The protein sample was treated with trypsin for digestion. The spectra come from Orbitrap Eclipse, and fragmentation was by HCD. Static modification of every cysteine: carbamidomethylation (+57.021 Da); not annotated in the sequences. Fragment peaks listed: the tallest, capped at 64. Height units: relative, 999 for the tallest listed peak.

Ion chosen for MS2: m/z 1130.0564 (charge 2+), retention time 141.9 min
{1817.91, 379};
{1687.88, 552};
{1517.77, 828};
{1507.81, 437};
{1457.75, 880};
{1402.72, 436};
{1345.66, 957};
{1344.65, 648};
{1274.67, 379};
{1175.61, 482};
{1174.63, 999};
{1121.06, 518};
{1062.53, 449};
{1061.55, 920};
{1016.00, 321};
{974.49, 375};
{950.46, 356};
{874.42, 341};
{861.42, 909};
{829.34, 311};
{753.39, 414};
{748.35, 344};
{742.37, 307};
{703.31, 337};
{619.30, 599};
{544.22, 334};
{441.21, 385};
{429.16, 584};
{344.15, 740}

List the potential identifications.
EVDVEGLDEVLSLLEMGNAAR (99%)

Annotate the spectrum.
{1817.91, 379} [none];
{1687.88, 552} [y(16)+];
{1517.77, 828} [y(14)+];
{1507.81, 437} [none];
{1457.75, 880} [none];
{1402.72, 436} [y(13)+];
{1345.66, 957} [none];
{1344.65, 648} [none];
{1274.67, 379} [none];
{1175.61, 482} [none];
{1174.63, 999} [y(11)+];
{1121.06, 518} [p-H2O++];
{1062.53, 449} [none];
{1061.55, 920} [y(10)+];
{1016.00, 321} [y(19)++];
{974.49, 375} [y(9)+];
{950.46, 356} [none];
{874.42, 341} [none];
{861.42, 909} [y(8)+];
{829.34, 311} [none];
{753.39, 414} [none];
{748.35, 344} [y(7)+];
{742.37, 307} [b(7)+];
{703.31, 337} [none];
{619.30, 599} [y(6)+];
{544.22, 334} [none];
{441.21, 385} [none];
{429.16, 584} [none];
{344.15, 740} [b(3)+]

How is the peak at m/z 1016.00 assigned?
That's y(19)++ at m/z 1016.00, in other words the last 19 residues (DVEGLDEVLSLLEMGNAAR), charge 2+.

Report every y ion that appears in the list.
y6, y7, y8, y9, y10, y11, y13, y14, y16 and y19.

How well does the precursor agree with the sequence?
Calculated m/z: 1130.0623; error: -5.2 ppm.